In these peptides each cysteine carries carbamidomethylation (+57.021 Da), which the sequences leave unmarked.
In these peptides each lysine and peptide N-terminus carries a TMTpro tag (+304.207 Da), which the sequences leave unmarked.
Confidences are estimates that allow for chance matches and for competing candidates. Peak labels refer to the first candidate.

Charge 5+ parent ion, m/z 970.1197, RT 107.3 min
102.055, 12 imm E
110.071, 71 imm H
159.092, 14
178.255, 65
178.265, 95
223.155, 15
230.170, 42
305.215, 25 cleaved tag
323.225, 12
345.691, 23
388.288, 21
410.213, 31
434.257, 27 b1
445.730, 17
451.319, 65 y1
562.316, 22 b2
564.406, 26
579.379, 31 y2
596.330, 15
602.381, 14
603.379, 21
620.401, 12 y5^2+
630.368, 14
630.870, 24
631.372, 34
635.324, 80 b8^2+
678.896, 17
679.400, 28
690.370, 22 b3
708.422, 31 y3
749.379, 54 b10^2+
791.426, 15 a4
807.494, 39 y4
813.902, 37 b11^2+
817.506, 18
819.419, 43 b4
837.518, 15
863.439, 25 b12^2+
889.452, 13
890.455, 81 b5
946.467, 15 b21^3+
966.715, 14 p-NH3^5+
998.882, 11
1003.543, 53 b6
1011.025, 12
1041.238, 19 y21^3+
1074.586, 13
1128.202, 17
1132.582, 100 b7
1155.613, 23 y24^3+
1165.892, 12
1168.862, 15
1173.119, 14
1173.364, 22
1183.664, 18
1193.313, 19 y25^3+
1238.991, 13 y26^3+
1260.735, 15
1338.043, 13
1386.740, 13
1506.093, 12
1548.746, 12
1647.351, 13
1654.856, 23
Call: EQQEAIEHIDEVQNEIDRLNEQASEEILKVEQK [very high]
Mods: only the fixed ones
Formula: C189[13C]21H344N50[15N]6O73
Calculated mass: 4845.5454 Da
Share of listed intensity explained: 54%
Backbone bonds with an ion: 18 of 32
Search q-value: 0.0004
Neutral mass: 4845.562 Da
Order not shown by the fragments: Q13-E21, Q22-L28

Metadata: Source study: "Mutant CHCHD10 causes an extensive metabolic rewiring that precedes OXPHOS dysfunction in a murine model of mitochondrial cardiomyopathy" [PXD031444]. The sample was obtained from Mus musculus. Conditions of this sample: material: heart. Cleavage enzyme: trypsin. Mass spectrometer: Orbitrap Fusion Lumos. Fragmentation method: HCD.